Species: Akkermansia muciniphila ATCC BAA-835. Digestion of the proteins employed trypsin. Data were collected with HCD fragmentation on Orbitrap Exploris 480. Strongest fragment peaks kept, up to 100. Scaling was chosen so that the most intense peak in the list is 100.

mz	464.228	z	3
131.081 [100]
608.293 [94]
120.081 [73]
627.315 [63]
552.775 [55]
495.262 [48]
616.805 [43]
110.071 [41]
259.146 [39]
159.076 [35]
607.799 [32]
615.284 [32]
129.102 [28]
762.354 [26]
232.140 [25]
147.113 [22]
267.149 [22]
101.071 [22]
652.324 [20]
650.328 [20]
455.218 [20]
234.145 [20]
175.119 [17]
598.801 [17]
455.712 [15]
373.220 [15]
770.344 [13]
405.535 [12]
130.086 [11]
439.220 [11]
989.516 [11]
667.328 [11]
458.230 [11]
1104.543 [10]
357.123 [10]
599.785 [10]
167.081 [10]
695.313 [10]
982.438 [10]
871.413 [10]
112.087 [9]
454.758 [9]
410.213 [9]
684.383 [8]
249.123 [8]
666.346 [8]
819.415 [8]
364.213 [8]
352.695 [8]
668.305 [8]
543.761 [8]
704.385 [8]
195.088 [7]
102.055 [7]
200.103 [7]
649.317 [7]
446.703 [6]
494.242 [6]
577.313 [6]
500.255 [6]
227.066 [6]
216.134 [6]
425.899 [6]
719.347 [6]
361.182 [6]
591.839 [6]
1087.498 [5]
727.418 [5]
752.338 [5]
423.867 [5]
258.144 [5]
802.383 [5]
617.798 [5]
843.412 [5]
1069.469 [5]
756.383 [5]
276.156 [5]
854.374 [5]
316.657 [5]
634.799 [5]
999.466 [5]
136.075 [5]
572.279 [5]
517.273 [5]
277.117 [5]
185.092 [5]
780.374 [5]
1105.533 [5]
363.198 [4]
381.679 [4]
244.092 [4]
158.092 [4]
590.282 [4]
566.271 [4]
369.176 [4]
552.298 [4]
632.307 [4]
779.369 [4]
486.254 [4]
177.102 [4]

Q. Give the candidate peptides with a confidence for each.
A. {"SAQDGLDRWQSK": "99%"}

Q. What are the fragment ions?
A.
  147.113 y1
  234.145 y2
  704.385 y5
  352.695 y5++
  819.415 y6
  410.213 y6++
  989.516 y8
  495.262 y8++
  1104.543 y9
  552.775 y9++
  616.805 y10++
  652.324 y11++
  159.076 b2
  129.102 y1-H2O
  130.086 y1-NH3
  216.134 y2-H2O
  802.383 y6-NH3
  486.254 y8-H2O++
  607.799 y10-H2O++
  608.293 y10-NH3++
  131.081 a2
  458.230 p-H2O+++
  200.103 int(AQ)
  244.092 int(QD)
  101.071 Q immonium
  112.087 R-NH3 immonium

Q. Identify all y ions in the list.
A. y1, y2, y5, y6, y8, y9, y10 and y11.

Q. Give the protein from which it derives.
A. Glycosyl transferase family 51 (Amuc_1241, B2URI1), residues 364 to 375.

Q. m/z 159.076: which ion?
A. m/z 159.076: b2, the first 2 residues (SA), charge 1+.

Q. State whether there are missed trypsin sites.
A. Yes; the enzyme missed 1, after R8.